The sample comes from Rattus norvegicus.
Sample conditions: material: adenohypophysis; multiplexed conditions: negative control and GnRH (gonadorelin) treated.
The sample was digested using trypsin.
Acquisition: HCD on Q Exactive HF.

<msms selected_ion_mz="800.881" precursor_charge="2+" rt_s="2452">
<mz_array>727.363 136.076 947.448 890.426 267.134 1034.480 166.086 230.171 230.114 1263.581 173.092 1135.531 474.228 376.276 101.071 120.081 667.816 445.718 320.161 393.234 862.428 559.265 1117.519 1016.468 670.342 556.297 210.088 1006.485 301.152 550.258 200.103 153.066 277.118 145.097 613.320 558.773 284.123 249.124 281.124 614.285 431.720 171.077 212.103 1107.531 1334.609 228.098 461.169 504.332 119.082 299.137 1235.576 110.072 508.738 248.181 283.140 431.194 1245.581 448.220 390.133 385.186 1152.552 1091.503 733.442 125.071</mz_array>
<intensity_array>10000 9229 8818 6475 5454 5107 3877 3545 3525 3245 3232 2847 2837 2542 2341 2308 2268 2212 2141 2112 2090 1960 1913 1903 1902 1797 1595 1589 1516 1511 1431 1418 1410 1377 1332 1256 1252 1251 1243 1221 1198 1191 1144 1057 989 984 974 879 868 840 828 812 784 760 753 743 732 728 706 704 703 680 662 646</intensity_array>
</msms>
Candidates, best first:
1. (+229.16)-YYGGGYGSTQATF [99%]
Modifications: a TMT 6/10/11-plex tag on the N-terminus
Matched intensity: 71%
Cleavages seen: 12 of 12
Neutral mass: 1599.747 Da
Peptide ends: one end was not made by the enzyme
Peak labels:
  101.071 Q immonium
  120.081 F immonium
  136.076 Y immonium
  145.097 AT-CO internal
  166.086 y1
  173.092 AT internal
  200.103 QA internal
  212.103 TQ-H2O internal
  230.114 TQ internal
  230.171 intact tag
  249.124 y2-H2O
  267.134 y2
  283.140 TQA-H2O internal
  301.152 TQA internal
  320.161 y3-H2O
  393.234 b1
  448.220 y4-H2O
  556.297 b2
  613.320 b3
  670.342 b4
  727.363 b5
  862.428 a6
  890.426 b6
  947.448 b7
  1006.485 a8
  1016.468 b8-H2O
  1034.480 b8
  1107.531 a9
  1117.519 b9-H2O
  1135.531 b9
  1245.581 b10-H2O
  1263.581 b10